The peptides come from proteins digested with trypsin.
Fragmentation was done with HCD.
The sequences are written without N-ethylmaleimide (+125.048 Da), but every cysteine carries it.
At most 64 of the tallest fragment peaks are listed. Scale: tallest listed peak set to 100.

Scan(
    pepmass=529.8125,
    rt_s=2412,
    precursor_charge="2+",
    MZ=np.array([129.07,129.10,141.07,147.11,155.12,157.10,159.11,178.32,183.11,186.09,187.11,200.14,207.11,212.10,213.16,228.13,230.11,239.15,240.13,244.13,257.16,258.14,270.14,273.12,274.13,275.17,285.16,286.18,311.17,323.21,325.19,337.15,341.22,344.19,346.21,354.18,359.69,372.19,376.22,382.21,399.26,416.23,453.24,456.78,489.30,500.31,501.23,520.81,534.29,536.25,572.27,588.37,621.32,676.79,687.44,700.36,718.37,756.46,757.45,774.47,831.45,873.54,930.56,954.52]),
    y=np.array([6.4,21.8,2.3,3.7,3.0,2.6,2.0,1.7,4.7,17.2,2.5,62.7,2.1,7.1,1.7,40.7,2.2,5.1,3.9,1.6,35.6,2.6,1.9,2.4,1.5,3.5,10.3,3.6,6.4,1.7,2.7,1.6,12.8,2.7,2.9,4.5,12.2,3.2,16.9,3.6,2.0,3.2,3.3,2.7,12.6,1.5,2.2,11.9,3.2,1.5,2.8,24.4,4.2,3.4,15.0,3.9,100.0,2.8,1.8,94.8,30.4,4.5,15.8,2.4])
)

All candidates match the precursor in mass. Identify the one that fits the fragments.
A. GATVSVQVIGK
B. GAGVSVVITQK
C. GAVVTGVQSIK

Best fit: B

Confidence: 0.99
Fragment ions: 147.11 y1 | 275.17 y2 | 376.22 y3 | 489.30 y4 | 588.37 y5 | 687.44 y6 | 774.47 y7 | 873.54 y8 | 930.56 y9 | 129.07 b2 | 186.09 b3 | 285.16 b4 | 372.19 b5 | 129.10 y1-H2O | 257.16 y2-H2O | 258.14 y2-NH3 | 286.18 y5-NH3(2+) | 756.46 y7-H2O | 757.45 y7-NH3 | 456.78 y9-H2O(2+) | 354.18 b5-H2O | 453.24 b6-H2O | 344.19 a5 | 520.81 prec-H2O(2+) | 228.13 internal AGV | 244.13 internal GVS | 399.26 internal SVVI